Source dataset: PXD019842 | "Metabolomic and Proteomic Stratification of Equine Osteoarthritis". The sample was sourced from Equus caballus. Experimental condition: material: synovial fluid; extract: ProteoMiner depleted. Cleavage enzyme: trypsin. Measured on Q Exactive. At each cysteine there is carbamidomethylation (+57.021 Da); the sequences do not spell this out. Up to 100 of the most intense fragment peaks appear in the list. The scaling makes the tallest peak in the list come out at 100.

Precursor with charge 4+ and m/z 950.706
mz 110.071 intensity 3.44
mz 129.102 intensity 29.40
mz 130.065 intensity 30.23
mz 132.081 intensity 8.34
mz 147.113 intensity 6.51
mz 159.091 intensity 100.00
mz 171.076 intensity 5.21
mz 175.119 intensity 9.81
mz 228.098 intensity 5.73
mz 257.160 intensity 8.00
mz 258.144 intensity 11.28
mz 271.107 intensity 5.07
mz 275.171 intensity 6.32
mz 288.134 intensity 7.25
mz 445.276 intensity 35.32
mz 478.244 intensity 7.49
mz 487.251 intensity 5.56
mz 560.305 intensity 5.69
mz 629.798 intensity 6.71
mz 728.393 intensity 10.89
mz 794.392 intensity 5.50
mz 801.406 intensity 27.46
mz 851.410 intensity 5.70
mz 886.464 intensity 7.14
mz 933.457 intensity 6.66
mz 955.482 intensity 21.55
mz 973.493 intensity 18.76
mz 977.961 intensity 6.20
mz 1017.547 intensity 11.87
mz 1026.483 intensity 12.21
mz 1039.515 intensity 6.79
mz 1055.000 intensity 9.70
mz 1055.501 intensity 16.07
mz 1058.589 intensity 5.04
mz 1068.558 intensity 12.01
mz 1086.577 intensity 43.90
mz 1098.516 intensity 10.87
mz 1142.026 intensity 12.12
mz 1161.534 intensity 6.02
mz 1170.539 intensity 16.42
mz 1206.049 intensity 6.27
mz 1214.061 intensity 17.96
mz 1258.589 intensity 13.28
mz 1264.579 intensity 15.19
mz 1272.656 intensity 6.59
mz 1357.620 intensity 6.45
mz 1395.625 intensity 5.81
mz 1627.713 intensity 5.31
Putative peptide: KPGSSGTLSASIWTSGSSGPGSASTRHPGSSEPGSDGLQK [high, 99%]
Modified residues: none
Formula: C157H251N49O61
Calculated monoisotopic mass: 3798.8045 Da
Cleavages seen: 19 of 39
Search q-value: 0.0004
Neutral mass: 3798.795 Da
Order not fixed by the main ion series: K1-L8, S9-A10, G21-H27, G29-E32, P33-S35, G37-L38
Peaks accounted for:
mz,ion
147.113,y1+
275.171,y2+
445.276,y4+
560.305,y5+
801.406,y8+
1161.534,y12+
1258.589,y13+
629.798,y13++
977.961,y20++
1026.483,y21++
1055.000,y22++
1098.516,y23++
1142.026,y24++
1170.539,y25++
1214.061,y26++
1264.579,y27++
1357.620,y28++
728.393,b8+
886.464,b10+
973.493,b11+
487.251,b11++
1086.577,b12+
1272.656,b13+
129.102,y1-H2O+
257.160,y2-H2O+
258.144,y2-NH3+
955.482,b11-H2O+
478.244,b11-H2O++
1068.558,b12-H2O+
794.392,b17-NH3++
1058.589,a12+
288.134,internal WT
110.071,imm. H
159.091,imm. W
1055.501,y22++ M+1